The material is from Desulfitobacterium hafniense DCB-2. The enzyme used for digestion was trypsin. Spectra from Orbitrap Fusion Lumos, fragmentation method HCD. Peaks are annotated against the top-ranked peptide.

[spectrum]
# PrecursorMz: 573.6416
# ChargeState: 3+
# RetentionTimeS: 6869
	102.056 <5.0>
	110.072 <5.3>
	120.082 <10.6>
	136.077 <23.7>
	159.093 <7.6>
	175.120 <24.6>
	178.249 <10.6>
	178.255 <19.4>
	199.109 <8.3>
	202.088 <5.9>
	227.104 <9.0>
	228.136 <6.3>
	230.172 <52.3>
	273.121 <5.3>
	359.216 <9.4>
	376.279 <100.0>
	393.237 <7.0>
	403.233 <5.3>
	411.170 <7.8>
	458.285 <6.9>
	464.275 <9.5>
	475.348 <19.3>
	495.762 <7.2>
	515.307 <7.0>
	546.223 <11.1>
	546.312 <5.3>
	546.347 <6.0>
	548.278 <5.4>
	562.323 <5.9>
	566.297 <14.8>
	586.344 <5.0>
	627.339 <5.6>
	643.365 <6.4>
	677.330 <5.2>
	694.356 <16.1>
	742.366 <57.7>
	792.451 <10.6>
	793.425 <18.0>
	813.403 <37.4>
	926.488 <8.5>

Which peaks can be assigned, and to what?
y1 175.12, y3 403.23, y4 566.30, y5 694.36, y6 793.43, b1 393.24, b2 464.28, b3 627.34, b4 742.37, b5 813.40, b6 926.49, y2-NH3 273.12, y5-NH3 677.33, int. VQ 228.14, imm(Y) 136.08, tag ion 230.17

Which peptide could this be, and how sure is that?
[+229.1629]-YAYDAIVQYLDR 99%

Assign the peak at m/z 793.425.
m/z 793.425 is labelled y6, which refers to the last 6 residues (VQYLDR), charge 1+.

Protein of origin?
Transcriptional regulator, MerR family (Dhaf_2524, B8FUD7), residues 157 to 168.